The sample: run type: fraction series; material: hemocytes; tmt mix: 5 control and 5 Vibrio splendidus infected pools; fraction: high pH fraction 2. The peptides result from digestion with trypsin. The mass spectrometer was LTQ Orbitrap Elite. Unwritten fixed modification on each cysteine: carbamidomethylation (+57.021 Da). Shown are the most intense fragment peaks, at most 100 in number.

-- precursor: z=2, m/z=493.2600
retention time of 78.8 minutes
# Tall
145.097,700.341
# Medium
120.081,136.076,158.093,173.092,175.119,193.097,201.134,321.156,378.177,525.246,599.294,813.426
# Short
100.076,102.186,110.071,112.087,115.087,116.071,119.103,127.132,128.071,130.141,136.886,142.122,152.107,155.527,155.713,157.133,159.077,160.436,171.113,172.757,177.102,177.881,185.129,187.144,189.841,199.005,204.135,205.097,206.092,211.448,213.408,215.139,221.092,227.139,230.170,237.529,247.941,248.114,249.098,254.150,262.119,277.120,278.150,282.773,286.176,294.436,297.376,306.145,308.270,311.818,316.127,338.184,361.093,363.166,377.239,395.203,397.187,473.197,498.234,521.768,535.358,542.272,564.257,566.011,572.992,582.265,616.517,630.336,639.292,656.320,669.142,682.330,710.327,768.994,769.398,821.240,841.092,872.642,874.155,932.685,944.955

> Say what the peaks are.
y1 +R 175.119; y2 +Y 338.184; y3 +G 395.203; y4 +F 542.272; y5 +G 599.294; y6 +T 700.341; y7 +L 813.426; b2 +TA 173.092; b3 +L 286.176; y1-17 158.093; y2-17 321.156; y3-17 378.177; y4-17 525.246; y5-17 582.265; y6-18 682.330; a2 145.097; internal AL-28 157.133; internal TG 159.077; internal GF-28 177.102; internal AL 185.129; internal LT-28 187.144; internal GY-28 193.097; internal GF 205.097; internal LT 215.139; internal GY 221.092; internal GFG 262.119; internal TGF 306.145; internal TGFG 363.166; Imm-R-17 112.087; Imm-F 120.081; Imm-Y 136.076

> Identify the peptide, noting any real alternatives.
TALTGFGYR
Est. probability: 99%

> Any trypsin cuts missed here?
There are none.